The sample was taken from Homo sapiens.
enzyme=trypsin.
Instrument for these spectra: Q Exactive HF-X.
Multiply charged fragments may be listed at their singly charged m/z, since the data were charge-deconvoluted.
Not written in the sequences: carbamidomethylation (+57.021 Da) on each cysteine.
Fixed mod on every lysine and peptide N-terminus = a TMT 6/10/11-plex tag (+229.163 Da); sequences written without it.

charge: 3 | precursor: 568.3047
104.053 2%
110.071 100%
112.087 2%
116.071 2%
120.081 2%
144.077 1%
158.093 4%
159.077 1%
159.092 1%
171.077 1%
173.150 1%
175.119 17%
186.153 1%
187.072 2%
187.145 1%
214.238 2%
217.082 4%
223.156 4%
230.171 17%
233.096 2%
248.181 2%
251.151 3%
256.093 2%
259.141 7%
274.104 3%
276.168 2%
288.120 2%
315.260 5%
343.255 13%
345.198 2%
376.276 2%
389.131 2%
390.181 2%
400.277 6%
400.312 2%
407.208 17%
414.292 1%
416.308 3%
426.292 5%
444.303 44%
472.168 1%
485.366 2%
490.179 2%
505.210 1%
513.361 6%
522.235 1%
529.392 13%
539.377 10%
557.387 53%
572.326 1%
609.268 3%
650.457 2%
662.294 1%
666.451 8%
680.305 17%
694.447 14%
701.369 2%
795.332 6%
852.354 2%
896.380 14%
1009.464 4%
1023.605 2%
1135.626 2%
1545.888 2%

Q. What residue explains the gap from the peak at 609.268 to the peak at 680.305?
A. They sit 71.037 apart, and that matches alanine (A) (residue mass 71.037).

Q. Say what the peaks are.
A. y1 +R (175.12); y2 +T (276.17); y3 +M (407.21); y4 +D (522.24); y5 +S (609.27); y6 +A (680.31); y7 +D (795.33); y8 +T (896.38); y9 +I (1009.46); b1 +I (343.26); b2 +T (444.30); b3 +L (557.39); b4 +H (694.45); b7 +ITD (1023.61); y1-NH3 (158.09); y2-NH3 (259.14); y3-NH3 (390.18); y4-NH3 (505.21); y6-H2O (662.29); b2-H2O (426.29); b3-H2O (539.38); a1 (315.26); a2 (416.31); a3 (529.39); a4 (666.45); int(AS) (159.08); int(DA) (187.07); int(TD) (217.08); int(LH-CO) (223.16); int(MT) (233.10); int(LH) (251.15); int(DAS-H2O) (256.09); int(DAS) (274.10); int(TDA) (288.12); int(DASD) (389.13); imm M (104.05); imm H (110.07); imm R-NH3 (112.09); whole tag (230.17)

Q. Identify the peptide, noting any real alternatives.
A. ITLHITDASDMTR
Match confidence: almost certain, 99%